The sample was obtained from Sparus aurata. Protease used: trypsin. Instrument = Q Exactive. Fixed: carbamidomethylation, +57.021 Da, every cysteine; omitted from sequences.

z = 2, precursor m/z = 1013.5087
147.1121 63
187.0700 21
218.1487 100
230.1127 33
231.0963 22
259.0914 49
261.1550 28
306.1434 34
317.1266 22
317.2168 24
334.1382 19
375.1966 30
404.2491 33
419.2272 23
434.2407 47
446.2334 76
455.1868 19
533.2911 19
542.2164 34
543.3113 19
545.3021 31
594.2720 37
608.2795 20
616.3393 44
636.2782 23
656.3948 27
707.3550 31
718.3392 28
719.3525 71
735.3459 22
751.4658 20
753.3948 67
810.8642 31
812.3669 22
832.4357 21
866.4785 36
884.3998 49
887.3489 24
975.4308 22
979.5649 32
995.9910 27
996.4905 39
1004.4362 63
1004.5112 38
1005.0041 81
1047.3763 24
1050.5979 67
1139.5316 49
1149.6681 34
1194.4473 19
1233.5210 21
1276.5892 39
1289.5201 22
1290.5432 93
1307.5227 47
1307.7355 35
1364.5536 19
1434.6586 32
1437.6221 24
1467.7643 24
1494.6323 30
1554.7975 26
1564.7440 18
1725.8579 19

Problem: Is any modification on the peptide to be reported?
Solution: No, nothing to report.

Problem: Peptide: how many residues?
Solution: Its length is 20 residues.

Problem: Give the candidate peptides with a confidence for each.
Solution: {"QTAGNSCGTVALLHAVANNK": "99%"}

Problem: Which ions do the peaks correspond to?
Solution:
147.1121	y(1)
261.1550	y(2)
375.1966	y(3)
446.2334	y(4)
545.3021	y(5)
616.3393	y(6)
753.3948	y(7)
866.4785	y(8)
979.5649	y(9)
1050.5979	y(10)
1149.6681	y(11)
1307.7355	y(13)
1467.7643	y(14)
1554.7975	y(15)
1725.8579	y(17)
230.1127	b(2)
455.1868	b(5)-17
542.2164	b(6)-17
Probable second peptide in the scan: EEFGEGTHCFIGEESVAK (2+, m/z 1013.45): y(2) 218.1487, b(2) 259.0914, y(3) 317.2168, y(4) 404.2491, y(5) 533.2911, y(7) 719.3525, y(8) 832.4357, b(8) 887.3489, b(9) 1047.3763, y(10) 1139.5316, b(10) 1194.4473, y(11) 1276.5892, b(11) 1307.5227, b(12) 1364.5536, y(13) 1434.6586